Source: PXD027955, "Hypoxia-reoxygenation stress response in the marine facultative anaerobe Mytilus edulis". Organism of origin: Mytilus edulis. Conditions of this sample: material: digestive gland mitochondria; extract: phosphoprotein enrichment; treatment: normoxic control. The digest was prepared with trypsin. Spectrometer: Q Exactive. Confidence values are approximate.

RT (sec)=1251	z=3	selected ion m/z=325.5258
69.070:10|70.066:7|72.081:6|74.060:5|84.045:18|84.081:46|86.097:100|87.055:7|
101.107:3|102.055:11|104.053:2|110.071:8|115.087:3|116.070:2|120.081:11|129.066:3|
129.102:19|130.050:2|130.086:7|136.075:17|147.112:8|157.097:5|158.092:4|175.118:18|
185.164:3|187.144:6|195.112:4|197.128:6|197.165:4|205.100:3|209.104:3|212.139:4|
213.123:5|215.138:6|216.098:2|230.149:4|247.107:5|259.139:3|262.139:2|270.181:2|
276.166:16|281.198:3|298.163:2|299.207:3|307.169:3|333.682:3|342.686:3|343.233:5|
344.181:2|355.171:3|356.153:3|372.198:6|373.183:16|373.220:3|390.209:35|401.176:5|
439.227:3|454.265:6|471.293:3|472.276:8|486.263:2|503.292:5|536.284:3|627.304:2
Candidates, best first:
1) KTLEINTR (99%)
Share of listed intensity explained: 66% | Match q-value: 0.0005 | From protein: HSP90B (MEDL_30224, A0A8S3SEB5) | Protein's organism: Mytilus edulis | Neutral mass: 973.556 Da | Residues the ladder does not order: K1-T2
Fragment ions: Imm-T (74.060), Imm-E-H2O (84.045), Imm-K-NH3 (84.081), Imm-L/I (86.097), Imm-N (87.055), a1 (101.107), Imm-E (102.055), y1-NH3 (158.092), y1 (175.118), int TL-CO (187.144), int TL-H2O (197.128), b2-H2O (212.139), b2-NH3 (213.123), int TL (215.138), int NT (216.098), b2 (230.149), y2-NH3 (259.139), y2 (276.166), b3 (343.233), int TLE (344.181), y3-H2O (372.198), y3-NH3 (373.183), y3 (390.209), b4-H2O (454.265), b4 (472.276), y4-NH3 (486.263), y4 (503.292)